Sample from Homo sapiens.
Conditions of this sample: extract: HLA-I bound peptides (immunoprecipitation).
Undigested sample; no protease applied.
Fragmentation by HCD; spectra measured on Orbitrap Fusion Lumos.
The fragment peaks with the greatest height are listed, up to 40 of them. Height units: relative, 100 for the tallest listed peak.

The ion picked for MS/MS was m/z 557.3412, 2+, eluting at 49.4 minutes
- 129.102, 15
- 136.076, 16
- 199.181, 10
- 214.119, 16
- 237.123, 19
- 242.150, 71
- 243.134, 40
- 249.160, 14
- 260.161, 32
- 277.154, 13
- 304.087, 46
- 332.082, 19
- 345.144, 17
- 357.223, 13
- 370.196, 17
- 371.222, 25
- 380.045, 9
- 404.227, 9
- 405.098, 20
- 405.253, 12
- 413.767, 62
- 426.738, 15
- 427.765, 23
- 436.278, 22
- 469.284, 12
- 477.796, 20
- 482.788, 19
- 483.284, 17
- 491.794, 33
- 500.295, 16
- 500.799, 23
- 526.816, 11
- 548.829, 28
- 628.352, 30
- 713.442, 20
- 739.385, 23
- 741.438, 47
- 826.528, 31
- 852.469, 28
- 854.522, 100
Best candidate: RQSKQLLQL
Reliability: 99%
Modified residues: none
Elemental formula: C48H88N16O14
Monoisotopic mass: 1112.6666 Da
Precursor error: +1.1 ppm
Explained intensity: 52%
Bond coverage: 5 of 8
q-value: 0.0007
Protein match: DNA fragmentation factor subunit alpha (DFFA, O00273)
Position in protein: 186-194
Taxon: Homo sapiens
Measured neutral mass: 1112.668 Da
Stretches of unproven order: R1-K4
Fragment assignments: 242.15 [y2-H2O], 243.13 [y2-NH3], 260.16 [y2], 371.22 [b6++], 427.77 [b7++], 482.79 [b8-H2O++], 483.28 [b8-NH3++], 491.79 [b8++], 500.30 [b4], 548.83 [prec-NH3++], 628.35 [b5], 713.44 [a6], 741.44 [b6], 826.53 [a7], 854.52 [b7]